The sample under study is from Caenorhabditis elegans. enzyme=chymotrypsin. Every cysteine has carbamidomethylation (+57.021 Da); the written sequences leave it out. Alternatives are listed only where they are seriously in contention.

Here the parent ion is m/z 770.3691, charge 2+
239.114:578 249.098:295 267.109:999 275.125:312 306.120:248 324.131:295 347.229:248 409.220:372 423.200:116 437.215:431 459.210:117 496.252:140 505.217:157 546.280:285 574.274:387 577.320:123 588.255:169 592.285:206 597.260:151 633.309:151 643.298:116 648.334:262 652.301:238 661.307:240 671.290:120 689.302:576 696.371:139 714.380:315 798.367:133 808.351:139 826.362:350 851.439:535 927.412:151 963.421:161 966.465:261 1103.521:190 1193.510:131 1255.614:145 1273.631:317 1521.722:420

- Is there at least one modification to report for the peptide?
  Yes. Present: deamidation on N6.

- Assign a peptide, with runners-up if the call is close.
  HEGLHN[+0.9840]HHTEKSL
Certainty: confident

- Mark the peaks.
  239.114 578 a2
249.098 295 b2-H2O
267.109 999 b2
275.125 312 int. HH
306.120 248 b3-H2O
324.131 295 b3
347.229 248 y3
409.220 372 a4
423.200 116 int. GLHN[+0.9840]
437.215 431 b4
459.210 117 ?
496.252 140 int. HTEK
505.217 157 int. HHTE
546.280 285 a5
574.274 387 b5
577.320 123 y5
588.255 169 b10-H2O^2+
592.285 206 ?
597.260 151 b10^2+
633.309 151 ?
643.298 116 ?
648.334 262 ?
652.301 238 b11-H2O^2+
661.307 240 b11^2+
671.290 120 b6-H2O
689.302 576 b6
696.371 139 y6-H2O
714.380 315 y6
798.367 133 a7
808.351 139 b7-H2O
826.362 350 b7
851.439 535 y7
927.412 151 ?
963.421 161 b8
966.465 261 y8
1103.521 190 y9
1193.510 131 b10
1255.614 145 y11-H2O
1273.631 317 y11
1521.722 420 ?

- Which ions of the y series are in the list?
  y3, y5, y6, y7, y8, y9 and y11.

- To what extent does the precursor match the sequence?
  Error +0.7 ppm vs. calculated m/z 770.3686.

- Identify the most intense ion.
  At m/z 267.109: b2, corresponding to the first 2 residues (HE), charge 1+.

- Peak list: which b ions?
  b2, b3, b4, b5, b6, b7, b8, b10 and b11.